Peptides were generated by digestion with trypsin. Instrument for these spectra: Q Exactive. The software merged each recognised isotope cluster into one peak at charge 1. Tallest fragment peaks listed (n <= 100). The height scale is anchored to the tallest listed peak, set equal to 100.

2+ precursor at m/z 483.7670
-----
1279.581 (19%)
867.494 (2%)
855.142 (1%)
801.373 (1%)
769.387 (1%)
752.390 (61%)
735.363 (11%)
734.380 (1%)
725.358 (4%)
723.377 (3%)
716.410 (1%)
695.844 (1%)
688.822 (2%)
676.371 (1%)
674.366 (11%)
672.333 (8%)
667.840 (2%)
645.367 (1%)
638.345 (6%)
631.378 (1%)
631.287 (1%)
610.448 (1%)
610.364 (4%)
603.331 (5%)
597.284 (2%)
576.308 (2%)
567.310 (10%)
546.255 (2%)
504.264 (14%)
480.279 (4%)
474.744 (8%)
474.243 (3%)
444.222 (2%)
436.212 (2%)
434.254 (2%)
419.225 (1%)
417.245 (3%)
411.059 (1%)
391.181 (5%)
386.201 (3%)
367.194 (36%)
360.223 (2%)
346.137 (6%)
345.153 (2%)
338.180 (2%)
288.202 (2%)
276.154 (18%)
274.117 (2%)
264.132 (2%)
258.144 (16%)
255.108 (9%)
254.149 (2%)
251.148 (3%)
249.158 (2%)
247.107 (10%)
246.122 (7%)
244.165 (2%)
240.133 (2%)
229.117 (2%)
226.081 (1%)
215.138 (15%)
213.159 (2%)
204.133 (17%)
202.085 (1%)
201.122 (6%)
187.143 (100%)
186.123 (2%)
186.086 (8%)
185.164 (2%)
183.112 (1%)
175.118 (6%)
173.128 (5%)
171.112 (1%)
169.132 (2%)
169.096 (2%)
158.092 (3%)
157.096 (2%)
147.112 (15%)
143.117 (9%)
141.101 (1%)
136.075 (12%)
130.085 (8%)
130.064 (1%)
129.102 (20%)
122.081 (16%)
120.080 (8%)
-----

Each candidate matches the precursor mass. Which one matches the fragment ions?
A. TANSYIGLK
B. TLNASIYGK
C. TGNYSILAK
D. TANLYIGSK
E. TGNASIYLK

B, which is TLNASIYGK.

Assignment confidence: 0.99
Fragment ions: 147.112 (y1), 204.133 (y2), 367.194 (y3), 480.279 (y4), 567.310 (y5), 638.345 (y6), 752.390 (y7), 215.138 (b2), 129.102 (y1-H2O), 130.085 (y1-NH3), 186.123 (y2-H2O), 734.380 (y7-H2O), 735.363 (y7-NH3), 187.143 (a2), 158.092 (internal NA-CO), 173.128 (internal SI-CO), 183.112 (internal SI-H2O), 186.086 (internal NA), 201.122 (internal SI), 386.201 (internal LNAS), 136.075 (imm. Y)